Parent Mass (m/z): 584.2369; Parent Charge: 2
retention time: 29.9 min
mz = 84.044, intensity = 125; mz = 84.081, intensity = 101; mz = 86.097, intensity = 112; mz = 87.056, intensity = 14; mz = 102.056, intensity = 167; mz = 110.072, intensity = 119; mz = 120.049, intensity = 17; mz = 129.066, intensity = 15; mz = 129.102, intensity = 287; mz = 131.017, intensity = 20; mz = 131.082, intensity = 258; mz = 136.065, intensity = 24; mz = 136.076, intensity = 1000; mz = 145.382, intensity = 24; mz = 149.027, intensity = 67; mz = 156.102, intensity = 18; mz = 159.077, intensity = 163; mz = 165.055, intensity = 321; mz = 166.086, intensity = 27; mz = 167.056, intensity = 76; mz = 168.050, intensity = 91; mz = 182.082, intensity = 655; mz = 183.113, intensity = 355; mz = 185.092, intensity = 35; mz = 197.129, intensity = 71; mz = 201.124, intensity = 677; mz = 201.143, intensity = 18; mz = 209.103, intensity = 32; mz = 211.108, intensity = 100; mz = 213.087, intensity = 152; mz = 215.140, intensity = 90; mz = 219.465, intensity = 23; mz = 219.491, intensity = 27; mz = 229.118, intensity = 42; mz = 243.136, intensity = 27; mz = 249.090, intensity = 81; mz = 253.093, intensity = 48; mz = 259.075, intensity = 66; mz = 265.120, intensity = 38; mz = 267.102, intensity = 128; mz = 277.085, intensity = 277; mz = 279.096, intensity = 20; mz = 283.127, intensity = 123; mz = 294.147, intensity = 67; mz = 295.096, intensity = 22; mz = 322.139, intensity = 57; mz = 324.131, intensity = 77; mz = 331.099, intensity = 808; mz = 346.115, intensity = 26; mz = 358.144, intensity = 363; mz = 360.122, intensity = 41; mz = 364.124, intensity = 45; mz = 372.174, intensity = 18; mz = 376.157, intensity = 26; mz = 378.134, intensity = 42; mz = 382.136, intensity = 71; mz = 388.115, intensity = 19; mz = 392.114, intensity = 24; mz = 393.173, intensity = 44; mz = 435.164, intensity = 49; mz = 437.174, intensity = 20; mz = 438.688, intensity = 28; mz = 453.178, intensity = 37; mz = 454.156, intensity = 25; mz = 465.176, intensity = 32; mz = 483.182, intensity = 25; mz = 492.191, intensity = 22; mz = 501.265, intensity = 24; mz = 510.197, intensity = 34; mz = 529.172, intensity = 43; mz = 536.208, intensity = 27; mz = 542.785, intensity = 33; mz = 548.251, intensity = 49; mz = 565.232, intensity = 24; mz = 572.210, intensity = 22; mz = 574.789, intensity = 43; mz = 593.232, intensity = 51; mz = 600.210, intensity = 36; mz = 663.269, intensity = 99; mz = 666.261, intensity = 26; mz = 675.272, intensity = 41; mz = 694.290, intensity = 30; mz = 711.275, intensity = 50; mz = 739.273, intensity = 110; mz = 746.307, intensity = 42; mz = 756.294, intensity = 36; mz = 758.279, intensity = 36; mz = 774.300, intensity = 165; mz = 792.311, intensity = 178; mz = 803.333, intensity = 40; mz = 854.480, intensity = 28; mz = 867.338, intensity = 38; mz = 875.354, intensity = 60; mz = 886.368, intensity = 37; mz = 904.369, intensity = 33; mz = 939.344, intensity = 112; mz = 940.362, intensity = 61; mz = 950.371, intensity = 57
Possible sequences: {"EVM(ox)EDHAGTY": "99%"}
Mods: oxidation on M3
Elemental formula: C48H70N12O20S
Precursor error: +3.6 ppm
Bonds covered: 6 of 9
Protein: Microtubule-associated protein tau (MAPT, P10636)
Protein positions: 9-18
Species: Homo sapiens
Neutral mass: 1166.459 Da
Assigned peaks:
| m/z | ion |
|---|---|
| 84.044 | imm. E-H2O |
| 102.056 | a1 |
| 110.072 | imm. H |
| 129.066 | internal AG |
| 131.082 | internal GT-CO |
| 136.076 | imm. Y |
| 159.077 | internal GT |
| 182.082 | y1 |
| 201.124 | a2 |
| 209.103 | internal HA |
| 211.108 | b2-H2O |
| 229.118 | b2 |
| 249.090 | internal M(ox)E-CO |
| 253.093 | internal DH |
| 259.075 | internal M(ox)E-H2O |
| 265.120 | y2-H2O |
| 277.085 | internal M(ox)E |
| 283.127 | y2 |
| 322.139 | y3-H2O |
| 324.131 | internal DHA |
| 358.144 | b3-H2O |
| 364.124 | internal EDH-H2O |
| 376.157 | b3 |
| 382.136 | internal EDH |
| 392.114 | internal M(ox)ED |
| 393.173 | y4-H2O |
| 529.172 | internal M(ox)EDH |
| 548.251 | y5 |
| 663.269 | y6 |
| 739.273 | b6-H2O |
| 774.300 | y7-H2O |
| 792.311 | y7 |
| 867.338 | b8-H2O |
| 875.354 | y8-CH4SO |
| 939.344 | y8 |

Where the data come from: Source organism: Homo sapiens. The sample: extract: MHC class I immunoprecipitated peptides. These peptides were analyzed without prior protease digestion. The data come from orbitrap.